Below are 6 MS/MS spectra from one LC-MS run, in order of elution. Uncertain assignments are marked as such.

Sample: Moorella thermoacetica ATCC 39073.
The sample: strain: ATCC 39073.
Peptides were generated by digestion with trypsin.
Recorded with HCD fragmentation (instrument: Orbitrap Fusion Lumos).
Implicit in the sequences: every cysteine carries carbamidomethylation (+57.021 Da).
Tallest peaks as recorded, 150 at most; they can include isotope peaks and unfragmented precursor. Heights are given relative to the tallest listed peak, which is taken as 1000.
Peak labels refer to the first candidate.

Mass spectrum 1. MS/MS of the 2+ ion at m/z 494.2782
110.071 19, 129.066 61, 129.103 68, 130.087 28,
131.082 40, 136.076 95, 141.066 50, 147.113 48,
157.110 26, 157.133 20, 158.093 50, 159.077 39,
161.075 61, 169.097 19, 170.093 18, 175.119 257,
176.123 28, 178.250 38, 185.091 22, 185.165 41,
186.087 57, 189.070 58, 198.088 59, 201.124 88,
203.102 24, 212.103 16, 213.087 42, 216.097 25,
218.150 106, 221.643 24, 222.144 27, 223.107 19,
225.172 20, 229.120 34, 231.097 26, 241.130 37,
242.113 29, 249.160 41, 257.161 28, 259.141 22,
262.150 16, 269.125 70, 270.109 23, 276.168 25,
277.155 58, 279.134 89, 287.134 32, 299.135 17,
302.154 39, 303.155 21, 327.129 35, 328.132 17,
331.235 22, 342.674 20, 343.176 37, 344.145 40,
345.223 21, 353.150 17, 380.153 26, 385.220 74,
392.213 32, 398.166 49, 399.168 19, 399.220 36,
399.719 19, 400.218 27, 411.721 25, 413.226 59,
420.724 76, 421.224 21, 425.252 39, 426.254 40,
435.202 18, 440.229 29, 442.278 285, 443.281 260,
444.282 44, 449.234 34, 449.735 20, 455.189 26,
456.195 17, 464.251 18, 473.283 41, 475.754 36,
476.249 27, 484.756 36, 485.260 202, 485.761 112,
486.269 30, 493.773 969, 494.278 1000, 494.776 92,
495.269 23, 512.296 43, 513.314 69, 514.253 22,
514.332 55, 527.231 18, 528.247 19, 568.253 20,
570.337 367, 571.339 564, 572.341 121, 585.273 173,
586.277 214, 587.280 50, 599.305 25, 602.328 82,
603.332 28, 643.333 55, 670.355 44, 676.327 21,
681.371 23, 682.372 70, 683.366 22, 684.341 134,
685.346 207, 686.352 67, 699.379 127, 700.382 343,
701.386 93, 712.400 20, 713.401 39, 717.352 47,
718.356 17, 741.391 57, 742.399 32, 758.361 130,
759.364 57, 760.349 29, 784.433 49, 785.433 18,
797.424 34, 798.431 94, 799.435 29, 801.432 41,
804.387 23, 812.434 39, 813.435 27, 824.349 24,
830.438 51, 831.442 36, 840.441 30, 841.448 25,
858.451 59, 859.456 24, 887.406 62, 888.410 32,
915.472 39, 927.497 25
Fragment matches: precursor(2+) 13C = 494.28, precursor(2+) = 493.77, y1 = 175.12, precursor-17(2+) = 485.26, precursor-17(2+) 13C = 485.76, precursor(2+) 13C2 = 494.78, y6 = 602.33, b3 = 385.22, b7 = 741.39, y8 = 830.44, y1-17 = 158.09, a8 = 784.43, y7 = 717.35, b6 = 670.36, y5 = 473.28, b8 = 812.43, y8 13C = 831.44, b7 13C = 742.40, y6 13C = 603.33, y1 13C = 176.12, b8 13C = 813.44, y1-18 = 157.11, a8 13C = 785.43, y7 13C = 718.36
Plausible peptides: {"RLDEVGAAR via the M+1 peak": "90%"}
Modified residues: none
Theoretical neutral mass: 985.5305 Da
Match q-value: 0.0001
Precursor neutral mass: 986.542 Da (M+1 peak)

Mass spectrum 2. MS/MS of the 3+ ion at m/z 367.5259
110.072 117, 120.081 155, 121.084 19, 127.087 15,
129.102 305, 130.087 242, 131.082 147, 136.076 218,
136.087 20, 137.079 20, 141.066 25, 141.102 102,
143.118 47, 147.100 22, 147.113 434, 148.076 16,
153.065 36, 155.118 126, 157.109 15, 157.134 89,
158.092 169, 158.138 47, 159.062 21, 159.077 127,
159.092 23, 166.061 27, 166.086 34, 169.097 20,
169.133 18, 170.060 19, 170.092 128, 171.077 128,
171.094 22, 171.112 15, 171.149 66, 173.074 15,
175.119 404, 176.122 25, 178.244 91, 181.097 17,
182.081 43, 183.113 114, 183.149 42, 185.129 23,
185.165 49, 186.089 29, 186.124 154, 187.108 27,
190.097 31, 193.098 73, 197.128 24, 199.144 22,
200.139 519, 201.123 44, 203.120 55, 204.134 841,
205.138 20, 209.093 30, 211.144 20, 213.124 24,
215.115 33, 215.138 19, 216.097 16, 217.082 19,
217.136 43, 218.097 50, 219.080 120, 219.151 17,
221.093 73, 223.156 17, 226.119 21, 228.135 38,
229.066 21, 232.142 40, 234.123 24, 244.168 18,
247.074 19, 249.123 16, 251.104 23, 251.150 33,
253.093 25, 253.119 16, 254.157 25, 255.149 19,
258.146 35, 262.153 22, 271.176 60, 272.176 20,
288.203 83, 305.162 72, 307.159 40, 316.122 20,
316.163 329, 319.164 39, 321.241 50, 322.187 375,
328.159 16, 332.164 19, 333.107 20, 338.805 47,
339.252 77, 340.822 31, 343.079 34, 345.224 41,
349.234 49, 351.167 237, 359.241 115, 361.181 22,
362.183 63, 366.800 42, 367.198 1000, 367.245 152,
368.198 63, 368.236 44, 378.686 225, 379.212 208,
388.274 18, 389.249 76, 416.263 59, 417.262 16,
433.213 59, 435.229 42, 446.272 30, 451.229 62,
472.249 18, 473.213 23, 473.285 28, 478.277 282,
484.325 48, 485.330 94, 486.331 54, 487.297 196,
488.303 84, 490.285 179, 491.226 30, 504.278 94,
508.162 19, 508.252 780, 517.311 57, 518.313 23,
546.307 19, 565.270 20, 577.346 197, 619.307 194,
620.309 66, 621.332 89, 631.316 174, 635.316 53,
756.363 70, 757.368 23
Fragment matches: y1 = 175.12, y6(2+) = 378.69, y5 = 619.31, y1-17 = 158.09, y3-18(2+) = 186.12, H immonium = 110.07, y4 = 504.28, y2 = 288.20, y3 = 389.25, y6 = 756.36, y5 13C = 620.31, y2-17 = 271.18, a2 = 203.12, y7(2+) = 435.23, y1 13C = 176.12, y6 13C = 757.37, y1-18 = 157.11
Plausible peptides: {"MVLHDDTLR via the M+1 peak": "99%"}
Modified residues: none
Theoretical neutral mass: 1098.5492 Da
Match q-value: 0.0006
Precursor neutral mass: 1099.556 Da (M+1 peak)

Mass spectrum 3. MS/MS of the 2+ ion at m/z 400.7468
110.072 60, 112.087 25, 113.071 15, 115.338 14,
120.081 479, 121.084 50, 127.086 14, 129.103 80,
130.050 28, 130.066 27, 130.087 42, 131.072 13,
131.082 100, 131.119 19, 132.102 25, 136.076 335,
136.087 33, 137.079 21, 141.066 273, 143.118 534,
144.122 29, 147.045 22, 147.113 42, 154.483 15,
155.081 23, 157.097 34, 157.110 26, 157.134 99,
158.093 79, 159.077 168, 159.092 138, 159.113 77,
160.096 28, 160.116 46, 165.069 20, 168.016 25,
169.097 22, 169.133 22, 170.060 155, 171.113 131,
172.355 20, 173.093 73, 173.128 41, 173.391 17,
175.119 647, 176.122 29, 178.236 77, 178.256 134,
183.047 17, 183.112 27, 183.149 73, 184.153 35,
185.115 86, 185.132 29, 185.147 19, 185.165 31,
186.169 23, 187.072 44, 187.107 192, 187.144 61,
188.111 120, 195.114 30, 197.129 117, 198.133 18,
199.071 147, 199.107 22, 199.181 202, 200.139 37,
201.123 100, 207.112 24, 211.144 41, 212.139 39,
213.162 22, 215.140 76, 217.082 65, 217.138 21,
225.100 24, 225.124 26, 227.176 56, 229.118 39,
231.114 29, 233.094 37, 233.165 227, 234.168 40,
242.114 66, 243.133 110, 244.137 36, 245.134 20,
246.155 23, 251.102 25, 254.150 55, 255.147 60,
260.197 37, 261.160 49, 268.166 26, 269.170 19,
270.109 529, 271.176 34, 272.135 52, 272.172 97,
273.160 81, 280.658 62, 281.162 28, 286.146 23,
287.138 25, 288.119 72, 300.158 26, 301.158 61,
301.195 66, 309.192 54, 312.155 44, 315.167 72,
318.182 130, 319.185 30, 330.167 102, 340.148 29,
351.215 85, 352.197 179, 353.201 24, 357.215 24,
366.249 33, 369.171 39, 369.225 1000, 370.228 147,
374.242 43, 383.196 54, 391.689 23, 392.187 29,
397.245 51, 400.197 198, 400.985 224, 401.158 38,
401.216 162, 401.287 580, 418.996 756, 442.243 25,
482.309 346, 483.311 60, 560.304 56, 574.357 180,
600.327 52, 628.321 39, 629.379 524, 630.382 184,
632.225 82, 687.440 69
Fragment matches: y3 = 369.23, y1 = 175.12, a2 = 143.12, y5 = 629.38, F immonium = 120.08, y4 = 482.31, y5 13C = 630.38, y3-17 = 352.20, y3 13C = 370.23, b2 = 171.11, b3 = 318.18, y2 = 272.17, y3-18 = 351.22, y1-17 = 158.09, y2-17 = 255.15, y4 13C = 483.31, F immonium 13C = 121.08, internal LFL = 374.24, b3 13C = 319.19, y1 13C = 176.12, a2 13C = 144.12, y1-18 = 157.11, R-17 immonium = 112.09, y3-17 13C = 353.20
Plausible peptides: {"GLFLPPR via the M+1 peak": "85%", "GIFIPPR via the M+1 peak": "10%"}
Modified residues: none
Theoretical neutral mass: 798.4752 Da
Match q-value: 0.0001
Precursor neutral mass: 799.479 Da (M+1 peak)

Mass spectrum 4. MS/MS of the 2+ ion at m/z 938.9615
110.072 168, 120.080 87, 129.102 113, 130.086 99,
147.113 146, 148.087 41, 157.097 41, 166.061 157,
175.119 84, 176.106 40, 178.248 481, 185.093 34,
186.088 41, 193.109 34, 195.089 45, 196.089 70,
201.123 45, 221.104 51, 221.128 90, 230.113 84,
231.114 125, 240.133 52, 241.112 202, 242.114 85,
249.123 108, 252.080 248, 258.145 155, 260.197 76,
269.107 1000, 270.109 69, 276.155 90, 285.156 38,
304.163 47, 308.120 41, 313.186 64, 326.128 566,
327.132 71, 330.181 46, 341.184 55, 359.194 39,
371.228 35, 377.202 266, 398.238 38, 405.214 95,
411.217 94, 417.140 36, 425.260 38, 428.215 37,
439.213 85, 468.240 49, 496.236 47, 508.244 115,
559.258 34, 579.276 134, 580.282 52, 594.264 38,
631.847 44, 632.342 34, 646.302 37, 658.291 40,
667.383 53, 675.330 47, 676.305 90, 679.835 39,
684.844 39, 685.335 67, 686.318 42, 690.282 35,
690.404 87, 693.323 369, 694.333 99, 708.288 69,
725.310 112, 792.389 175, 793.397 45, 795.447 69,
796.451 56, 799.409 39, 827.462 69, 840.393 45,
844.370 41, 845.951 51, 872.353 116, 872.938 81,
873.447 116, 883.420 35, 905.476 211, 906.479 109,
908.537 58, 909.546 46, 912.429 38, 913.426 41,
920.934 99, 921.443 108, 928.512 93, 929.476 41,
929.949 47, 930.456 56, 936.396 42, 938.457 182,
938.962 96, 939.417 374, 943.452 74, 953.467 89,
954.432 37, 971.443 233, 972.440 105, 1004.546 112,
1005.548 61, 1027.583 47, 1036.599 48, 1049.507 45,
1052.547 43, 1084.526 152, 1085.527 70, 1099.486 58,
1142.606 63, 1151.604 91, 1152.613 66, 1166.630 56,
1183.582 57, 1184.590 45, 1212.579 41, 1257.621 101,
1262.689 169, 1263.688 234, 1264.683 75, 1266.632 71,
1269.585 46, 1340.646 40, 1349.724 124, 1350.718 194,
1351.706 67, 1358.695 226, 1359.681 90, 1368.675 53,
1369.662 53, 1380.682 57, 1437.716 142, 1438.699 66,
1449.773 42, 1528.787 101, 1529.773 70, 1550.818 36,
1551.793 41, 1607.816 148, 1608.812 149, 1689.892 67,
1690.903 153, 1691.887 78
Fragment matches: b2 = 269.11, b3 = 326.13, y6 = 693.32, y3 = 377.20, b9 = 971.44, y8 = 905.48, a2 = 241.11, precursor(2+) = 938.46, y7 = 792.39, H immonium = 110.07, y2-18 = 258.15, b10 = 1084.53, y15 13C = 1608.81, y15 = 1607.82, y1 = 147.11, y13 = 1437.72, y5 = 579.28, y16(2+) 13C = 873.45, y4 = 508.24, y1-18 = 129.10, y9 = 1004.55, b7 = 725.31, y8 13C = 906.48, b9 13C = 972.44, y1-17 = 130.09, y6 13C = 694.33, precursor(2+) 13C = 938.96, a4 = 411.22, y10 = 1151.60, y2 = 276.16, y6-17 = 676.31, F immonium = 120.08, b4 = 439.21, y16(2+) = 872.94, a9 = 943.45, b3 13C = 327.13, y11 = 1266.63, b10 13C = 1085.53, b2 13C = 270.11, y10 13C = 1152.61, y9 13C = 1005.55, b11 = 1183.58, y12 = 1380.68, precursor-17(2+) 13C = 930.46, b13 = 1368.68, y5 13C = 580.28, a5 = 468.24, precursor-17(2+) = 929.95, b5 = 496.24, b11 13C = 1184.59, y7 13C = 793.40, internal HG = 195.09, internal NA = 186.09, b3-18 = 308.12, y3-18 = 359.19, b13(2+) = 684.84, internal LGN = 285.16, internal LVNA = 398.24
Plausible peptides: {"MHGLGNDFVLVNAMTEK via the M+1 peak": "99%"}
Modified residues: none
Theoretical neutral mass: 1874.9019 Da
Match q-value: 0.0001
Precursor neutral mass: 1875.908 Da (M+1 peak)

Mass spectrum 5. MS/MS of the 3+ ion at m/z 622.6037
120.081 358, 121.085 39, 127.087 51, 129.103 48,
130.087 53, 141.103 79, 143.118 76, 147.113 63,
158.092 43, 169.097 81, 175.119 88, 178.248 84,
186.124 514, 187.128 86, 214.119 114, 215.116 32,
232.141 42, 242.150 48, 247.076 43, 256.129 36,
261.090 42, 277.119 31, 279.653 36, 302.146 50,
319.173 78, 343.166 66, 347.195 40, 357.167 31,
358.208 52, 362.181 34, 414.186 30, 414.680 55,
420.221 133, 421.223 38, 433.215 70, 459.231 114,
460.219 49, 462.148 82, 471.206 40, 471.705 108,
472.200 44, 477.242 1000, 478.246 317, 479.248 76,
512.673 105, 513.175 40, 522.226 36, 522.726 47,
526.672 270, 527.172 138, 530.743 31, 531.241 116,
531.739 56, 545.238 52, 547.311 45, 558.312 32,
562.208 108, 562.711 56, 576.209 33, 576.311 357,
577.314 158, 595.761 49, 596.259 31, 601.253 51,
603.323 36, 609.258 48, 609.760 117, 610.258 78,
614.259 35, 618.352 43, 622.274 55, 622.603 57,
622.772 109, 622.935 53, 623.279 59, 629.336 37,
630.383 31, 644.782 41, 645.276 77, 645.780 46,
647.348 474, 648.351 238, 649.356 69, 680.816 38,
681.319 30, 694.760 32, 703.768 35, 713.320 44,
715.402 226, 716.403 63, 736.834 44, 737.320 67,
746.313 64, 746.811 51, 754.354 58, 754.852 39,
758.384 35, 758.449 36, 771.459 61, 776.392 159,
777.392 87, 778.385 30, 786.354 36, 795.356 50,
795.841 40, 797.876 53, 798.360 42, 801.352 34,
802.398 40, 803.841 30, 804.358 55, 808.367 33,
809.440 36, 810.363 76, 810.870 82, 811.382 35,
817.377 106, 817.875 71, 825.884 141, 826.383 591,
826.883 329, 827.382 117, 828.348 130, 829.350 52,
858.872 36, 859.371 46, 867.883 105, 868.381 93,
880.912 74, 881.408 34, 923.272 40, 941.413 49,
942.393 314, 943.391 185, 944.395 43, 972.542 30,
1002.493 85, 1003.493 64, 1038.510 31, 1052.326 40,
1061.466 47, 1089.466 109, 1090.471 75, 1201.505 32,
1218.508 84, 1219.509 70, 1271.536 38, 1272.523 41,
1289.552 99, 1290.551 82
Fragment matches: F immonium = 120.08, y7 = 715.40, y15(2+) = 867.88, y15(2+) 13C = 868.38, y14(2+) 13C = 810.87, y14(2+) = 810.36, y1 = 147.11, y7 13C = 716.40, precursor(3+) = 622.60, precursor(3+) 13C = 622.94, y1-17 = 130.09, y7(2+) = 358.21, y1-18 = 129.10, y15-17(2+) = 859.37, y5 = 547.31, y13(2+) = 736.83, y6 = 618.35, b2 = 247.08, b8 = 1052.33, y3 = 347.20, F immonium 13C = 121.09, y15-18(2+) = 858.87, b5-17 = 576.21
Plausible peptides: {"MDFAQYEEVPASIAEK with a calcium ion in place of two protons (+37.947 Da) (unlocalised)": "40%"}
Precursor neutral mass: 1864.789 Da

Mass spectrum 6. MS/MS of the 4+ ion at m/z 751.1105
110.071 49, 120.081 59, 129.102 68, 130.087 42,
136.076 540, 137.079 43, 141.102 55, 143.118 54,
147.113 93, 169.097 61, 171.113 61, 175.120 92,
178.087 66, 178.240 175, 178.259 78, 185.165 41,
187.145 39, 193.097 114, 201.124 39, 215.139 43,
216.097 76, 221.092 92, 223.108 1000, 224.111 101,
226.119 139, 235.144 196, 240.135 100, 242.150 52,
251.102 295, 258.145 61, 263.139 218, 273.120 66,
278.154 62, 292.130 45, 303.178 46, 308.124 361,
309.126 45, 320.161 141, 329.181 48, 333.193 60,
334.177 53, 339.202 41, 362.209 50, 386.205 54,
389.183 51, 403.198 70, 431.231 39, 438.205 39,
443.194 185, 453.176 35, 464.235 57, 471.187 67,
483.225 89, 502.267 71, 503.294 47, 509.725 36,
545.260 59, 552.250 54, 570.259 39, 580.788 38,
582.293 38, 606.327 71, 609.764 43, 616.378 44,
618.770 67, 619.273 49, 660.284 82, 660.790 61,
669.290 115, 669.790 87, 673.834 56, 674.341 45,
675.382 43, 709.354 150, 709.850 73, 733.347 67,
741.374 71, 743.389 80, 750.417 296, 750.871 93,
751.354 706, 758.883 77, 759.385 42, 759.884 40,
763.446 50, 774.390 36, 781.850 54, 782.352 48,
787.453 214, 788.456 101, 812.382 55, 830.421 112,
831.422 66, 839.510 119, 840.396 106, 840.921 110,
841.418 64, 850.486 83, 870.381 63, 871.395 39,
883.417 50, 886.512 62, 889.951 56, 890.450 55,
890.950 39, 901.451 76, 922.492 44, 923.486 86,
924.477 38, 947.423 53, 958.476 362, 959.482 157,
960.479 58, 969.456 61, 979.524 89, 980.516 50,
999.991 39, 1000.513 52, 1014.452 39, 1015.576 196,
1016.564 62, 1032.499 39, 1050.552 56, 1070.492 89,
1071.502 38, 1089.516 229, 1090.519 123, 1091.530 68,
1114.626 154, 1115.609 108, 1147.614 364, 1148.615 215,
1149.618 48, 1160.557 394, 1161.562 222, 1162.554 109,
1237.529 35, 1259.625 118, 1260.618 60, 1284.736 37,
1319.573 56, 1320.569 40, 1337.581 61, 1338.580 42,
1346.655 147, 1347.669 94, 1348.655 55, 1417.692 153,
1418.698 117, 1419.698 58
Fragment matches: Y immonium = 136.08, y10 = 1147.61, y10 13C = 1148.62, b12(2+) = 669.29, y1 = 175.12, y8 = 979.52, b12(2+) 13C = 669.79, y7 = 850.49, b12-18(2+) = 660.28, b11(2+) = 618.77, b12-18(2+) 13C = 660.79, b12 = 1337.58, F immonium = 120.08, b12-18 = 1319.57, y9 = 1050.55, b14(2+) = 781.85, y6 = 763.45, b11(2+) 13C = 619.27, H immonium = 110.07, b14(2+) 13C = 782.35, y10 13C2 = 1149.62, y4 = 503.29, y5 = 616.38, b11-18(2+) = 609.76, Y immonium 13C = 137.08, b12 13C = 1338.58, b12-18 13C = 1320.57, b9-18(2+) = 509.73
Plausible peptides: {"EEHIFHDAGAETPQYQPAESFLQSIR via the M+1 peak": "90%"}
Modified residues: none
Theoretical neutral mass: 2999.4050 Da
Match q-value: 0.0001
Precursor neutral mass: 3000.413 Da (M+1 peak)